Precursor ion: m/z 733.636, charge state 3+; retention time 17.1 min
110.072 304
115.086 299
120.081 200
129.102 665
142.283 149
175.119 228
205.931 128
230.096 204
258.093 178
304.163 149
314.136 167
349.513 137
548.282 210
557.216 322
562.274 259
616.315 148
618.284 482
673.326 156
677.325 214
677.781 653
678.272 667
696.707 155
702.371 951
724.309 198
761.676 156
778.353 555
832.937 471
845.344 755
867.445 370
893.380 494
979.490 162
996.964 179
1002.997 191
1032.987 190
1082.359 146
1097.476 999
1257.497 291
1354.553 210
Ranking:
  C(cam)KPTDENPC(cam)GFDSEC(cam)LNR	strong
Cleavages seen: 7 of 17 | Measured neutral mass: 2197.886 Da
Assigned peaks: 120.08: imm F, 175.12: y1, 314.14: int PTD, 562.27: y4, 677.78: y11 2+, 778.35: y6, 845.34: b7, 893.38: y7, 1097.48: y9, 1257.50: y10, 1354.55: y11

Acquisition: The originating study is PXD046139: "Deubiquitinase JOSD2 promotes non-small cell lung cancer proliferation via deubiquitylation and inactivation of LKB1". Source species: Homo sapiens. The sample: material: cell lysate affinity pull-down. The peptides come from proteins digested with trypsin. Instrument: Q Exactive Plus, HCD.